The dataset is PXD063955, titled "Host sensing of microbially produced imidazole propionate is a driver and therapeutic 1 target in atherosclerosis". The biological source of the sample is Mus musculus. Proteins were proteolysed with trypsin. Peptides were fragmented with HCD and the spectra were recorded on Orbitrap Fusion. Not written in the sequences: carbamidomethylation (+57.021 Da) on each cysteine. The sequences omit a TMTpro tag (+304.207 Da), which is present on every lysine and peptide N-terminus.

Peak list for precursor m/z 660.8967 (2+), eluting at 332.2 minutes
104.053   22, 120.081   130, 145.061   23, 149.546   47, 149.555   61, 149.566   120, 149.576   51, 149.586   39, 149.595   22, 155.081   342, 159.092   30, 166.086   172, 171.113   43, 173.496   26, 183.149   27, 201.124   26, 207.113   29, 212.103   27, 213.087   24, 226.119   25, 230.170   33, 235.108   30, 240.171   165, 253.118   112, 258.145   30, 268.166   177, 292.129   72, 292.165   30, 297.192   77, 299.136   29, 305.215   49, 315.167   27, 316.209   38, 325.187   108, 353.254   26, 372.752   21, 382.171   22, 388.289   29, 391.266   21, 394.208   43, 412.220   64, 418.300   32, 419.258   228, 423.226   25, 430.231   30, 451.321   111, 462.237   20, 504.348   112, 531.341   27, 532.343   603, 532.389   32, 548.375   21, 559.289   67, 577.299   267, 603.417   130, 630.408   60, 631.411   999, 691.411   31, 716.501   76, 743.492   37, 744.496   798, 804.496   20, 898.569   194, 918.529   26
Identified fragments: 166.09: y1 +F | 253.12: y2 +S | 423.23: y4 +IG | 577.30: y6 +PG | 419.26: b1 +N | 532.34: b2 +L | 631.41: b3 +V | 744.50: b4 +L | 898.57: b6 +PG | 235.11: y2-H2O | 292.13: y3-H2O | 462.24: y5-H2O | 559.29: y6-H2O | 391.27: a1 | 504.35: a2 | 603.42: a3 | 716.50: a4 | 145.06: internal-GS | 155.08: internal-PG | 171.11: internal-GI | 258.15: internal-IGS | 268.17: internal-LPG | 315.17: internal-GIGS | 325.19: internal-PGIG | 412.22: internal-PGIGS | 120.08: immonium F | 305.22: intact tag
Rank 1: NLVLPGIGSF
How sure: secure
Other contenders: none
Modified residues: only the fixed ones
Elemental formula: C56[13C]7H102N12[15N]2O16
Monoisotopic mass: 1319.7774 Da
Mass error: +1.1 ppm
Explained intensity: 76%
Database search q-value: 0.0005
Protein match: NEDD8-activating enzyme E1 regulatory subunit (Nae1, Q8VBW6)
Species: Mus musculus
Precursor neutral mass: 1319.779 Da
Termini: one end was not made by the enzyme
Stretches of unproven order: P5-G6, I7-G8